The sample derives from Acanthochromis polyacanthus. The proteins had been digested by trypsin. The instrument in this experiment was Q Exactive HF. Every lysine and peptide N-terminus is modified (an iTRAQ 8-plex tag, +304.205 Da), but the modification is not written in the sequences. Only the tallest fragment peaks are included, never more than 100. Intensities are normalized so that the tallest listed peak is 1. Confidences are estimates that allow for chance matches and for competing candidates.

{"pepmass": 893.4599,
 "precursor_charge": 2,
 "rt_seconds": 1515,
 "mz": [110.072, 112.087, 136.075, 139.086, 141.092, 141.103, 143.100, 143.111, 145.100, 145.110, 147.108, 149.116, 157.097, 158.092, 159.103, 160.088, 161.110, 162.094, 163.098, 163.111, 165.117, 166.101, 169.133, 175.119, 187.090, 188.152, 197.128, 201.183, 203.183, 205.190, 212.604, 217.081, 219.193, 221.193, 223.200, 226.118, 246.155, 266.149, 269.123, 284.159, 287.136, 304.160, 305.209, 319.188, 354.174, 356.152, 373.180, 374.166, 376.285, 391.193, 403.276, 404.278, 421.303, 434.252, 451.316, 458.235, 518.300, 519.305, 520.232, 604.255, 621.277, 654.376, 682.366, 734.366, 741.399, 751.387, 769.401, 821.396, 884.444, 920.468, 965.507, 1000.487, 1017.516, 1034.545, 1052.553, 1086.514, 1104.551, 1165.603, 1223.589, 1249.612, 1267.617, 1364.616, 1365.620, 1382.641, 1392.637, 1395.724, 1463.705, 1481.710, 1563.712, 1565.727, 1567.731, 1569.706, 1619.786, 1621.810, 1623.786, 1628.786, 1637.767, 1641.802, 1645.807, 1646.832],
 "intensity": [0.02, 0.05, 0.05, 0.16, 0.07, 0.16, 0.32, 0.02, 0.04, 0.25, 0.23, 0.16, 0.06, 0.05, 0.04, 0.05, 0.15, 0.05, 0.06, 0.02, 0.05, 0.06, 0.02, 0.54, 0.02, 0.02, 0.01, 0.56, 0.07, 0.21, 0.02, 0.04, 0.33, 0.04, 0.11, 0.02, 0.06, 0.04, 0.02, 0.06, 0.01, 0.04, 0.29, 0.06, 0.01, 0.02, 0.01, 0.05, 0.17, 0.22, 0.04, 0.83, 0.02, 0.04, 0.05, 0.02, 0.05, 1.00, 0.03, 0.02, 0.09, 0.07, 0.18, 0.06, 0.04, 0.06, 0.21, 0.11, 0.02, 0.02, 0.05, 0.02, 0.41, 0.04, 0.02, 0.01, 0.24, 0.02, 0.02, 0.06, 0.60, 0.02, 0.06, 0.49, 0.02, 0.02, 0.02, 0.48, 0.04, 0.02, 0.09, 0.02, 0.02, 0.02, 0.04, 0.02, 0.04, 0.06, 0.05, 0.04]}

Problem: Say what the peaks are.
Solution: y(1) +R 175.12; y(2) +E 304.16; y(3) +S 391.19; y(4) +E 520.23; y(5) +T 621.28; y(6) +L 734.37; y(7) +S 821.40; y(8) +V 920.47; y(9) +P 1017.52; y(10) +S 1104.55; y(11) +Y 1267.62; y(12) +D 1382.64; b(1) +V 404.28; b(2) +D 519.31; b(3) +Y 682.37; b(4) +S 769.40; b(6) +PV 965.51; b(7) +S 1052.55; b(10) +LTE 1395.72; y(1)-NH3 158.09; y(2)-NH3 287.14; y(3)-H2O 373.18; y(3)-NH3 374.17; y(5)-NH3 604.26; y(9)-NH3 1000.49; y(11)-H2O 1249.61; y(12)-H2O 1364.62; y(12)-NH3 1365.62; b(4)-H2O 751.39; b(7)-H2O 1034.55; a(1) 376.29; a(3) 654.38; parent-H2O++ 884.44; internal-PV-CO 169.13; internal-PV 197.13; internal-ES 217.08; internal-SPV-H2O 266.15; internal-SPV 284.16; immonium R-NH3 112.09; immonium Y 136.08; whole tag 305.21

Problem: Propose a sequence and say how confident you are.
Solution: VDYSPVSLTESER
Match probability: 0.99
Not ruled out: none in contention